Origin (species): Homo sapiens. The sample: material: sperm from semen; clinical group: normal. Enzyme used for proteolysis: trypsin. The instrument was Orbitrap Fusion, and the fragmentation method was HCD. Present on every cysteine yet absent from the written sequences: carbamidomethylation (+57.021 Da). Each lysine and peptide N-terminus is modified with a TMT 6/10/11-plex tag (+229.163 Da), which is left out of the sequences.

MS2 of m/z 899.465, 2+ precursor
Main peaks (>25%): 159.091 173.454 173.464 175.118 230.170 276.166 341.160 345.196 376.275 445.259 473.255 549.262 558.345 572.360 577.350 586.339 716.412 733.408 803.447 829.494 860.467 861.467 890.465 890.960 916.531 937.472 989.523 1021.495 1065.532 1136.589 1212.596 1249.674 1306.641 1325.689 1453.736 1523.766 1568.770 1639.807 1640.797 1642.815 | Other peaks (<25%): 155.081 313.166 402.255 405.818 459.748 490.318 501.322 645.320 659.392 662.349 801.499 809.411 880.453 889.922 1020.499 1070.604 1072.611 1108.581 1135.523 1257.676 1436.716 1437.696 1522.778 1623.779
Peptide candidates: {"DQLFQGAFLGSETR": 0.90}
Modifications: only the fixed ones
Elemental formula: C77[13C]4H125N20[15N]O25
Theoretical neutral mass: 1796.9260 Da
Share of listed intensity explained: 51%
Bonds covered: 11 of 13
Protein match: Schlafen-like protein 1 (SLFNL1, Q499Z3)
Order not fixed by the main ion series: G10-E12
Fragment assignments:
* 175.118 = y1
* 230.170 = intact tag
* 276.166 = y2
* 345.196 = b1
* 445.259 = a2
* 473.255 = b2
* 549.262 = y5
* 558.345 = a3
* 586.339 = b3
* 645.320 = y6-NH3
* 662.349 = y6
* 733.408 = b4
* 809.411 = y7
* 861.467 = b5
* 880.453 = y8
* 890.465 = p-H2O++
* 890.960 = p-NH3++
* 937.472 = y9
* 989.523 = b7
* 1065.532 = y10
* 1136.589 = b8
* 1212.596 = y11
* 1249.674 = b9
* 1325.689 = y12
* 1436.716 = y13-NH3
* 1453.736 = y13
* 1522.778 = b12